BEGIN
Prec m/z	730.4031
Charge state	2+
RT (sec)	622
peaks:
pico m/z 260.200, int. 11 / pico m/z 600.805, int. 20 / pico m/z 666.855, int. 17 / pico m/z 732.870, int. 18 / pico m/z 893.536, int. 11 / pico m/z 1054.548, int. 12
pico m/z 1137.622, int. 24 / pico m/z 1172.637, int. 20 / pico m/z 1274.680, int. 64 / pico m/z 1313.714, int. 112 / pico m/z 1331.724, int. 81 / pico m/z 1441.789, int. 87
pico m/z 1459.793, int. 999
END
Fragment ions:
y2: 260.20
b11 2+: 600.81
b10-NH3: 1054.55
y10: 1137.62
y11: 1274.68
precursor: 1459.79
Assignment: KGHFDTLSKGELK [0.90]
PTMs: none
Formula: C65H106N18O20
Theoretical neutral mass: 1458.7831 Da
Matched intensity: 77%
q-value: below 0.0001
From protein: Protein S100-A12 (S100A12, P80511)
Protein positions: 22-34
Species: Homo sapiens
Residues the ladder does not order: K1-G2, F4-E11, L12-K13

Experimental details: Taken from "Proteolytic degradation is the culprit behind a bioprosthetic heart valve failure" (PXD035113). Origin (species): Homo sapiens. Enzyme used for proteolysis: trypsin. Spectrometer: maXis.